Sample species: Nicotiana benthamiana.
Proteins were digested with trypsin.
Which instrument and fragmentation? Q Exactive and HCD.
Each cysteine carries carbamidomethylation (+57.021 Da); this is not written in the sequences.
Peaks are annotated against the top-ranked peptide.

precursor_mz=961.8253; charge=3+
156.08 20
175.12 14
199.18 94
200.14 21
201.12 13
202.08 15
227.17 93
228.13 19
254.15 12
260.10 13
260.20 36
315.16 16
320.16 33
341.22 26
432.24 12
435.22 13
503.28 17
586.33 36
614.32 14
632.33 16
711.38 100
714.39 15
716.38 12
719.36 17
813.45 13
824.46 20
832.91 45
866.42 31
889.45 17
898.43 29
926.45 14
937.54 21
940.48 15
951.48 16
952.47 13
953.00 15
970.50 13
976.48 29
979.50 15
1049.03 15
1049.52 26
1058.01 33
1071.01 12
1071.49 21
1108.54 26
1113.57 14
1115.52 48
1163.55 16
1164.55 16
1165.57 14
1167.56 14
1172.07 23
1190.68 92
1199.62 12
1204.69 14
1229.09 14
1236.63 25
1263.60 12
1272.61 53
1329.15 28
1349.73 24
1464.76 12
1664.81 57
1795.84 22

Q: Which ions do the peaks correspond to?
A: 260.20 is y2, 432.24 is y4, 503.28 is y5, 632.33 is y6, 719.36 is y7, 866.42 is y8, 979.50 is y9, 1108.54 is y10, 1236.63 is y11, 1349.73 is y12, 1464.76 is y13, 1795.84 is y16, 898.43 is y16(2+), 976.48 is y18(2+), 1058.01 is y19(2+), 1115.52 is y20(2+), 1172.07 is y21(2+), 1229.09 is y22(2+), 1272.61 is y23(2+), 1329.15 is y24(2+), 227.17 is b2, 614.32 is y6-18, 1163.55 is y21-17(2+), 1263.60 is y23-18(2+), 199.18 is a2, 200.14 is internal-NL-28, 201.12 is internal-IS, 202.08 is internal-SN, 228.13 is internal-NL, 315.16 is internal-ISN, 320.16 is internal-YGV

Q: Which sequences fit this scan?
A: {"LLISNLDYGVSN[Deamidated]EDIKELFSEAGDIK": "95%"}

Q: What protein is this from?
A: THO complex subunit 4A isoform X1 (LOC107805467, A0A1S4B7U4, Nicotiana tabacum), residues 98 to 123; it is shared, with other genes numbering 2.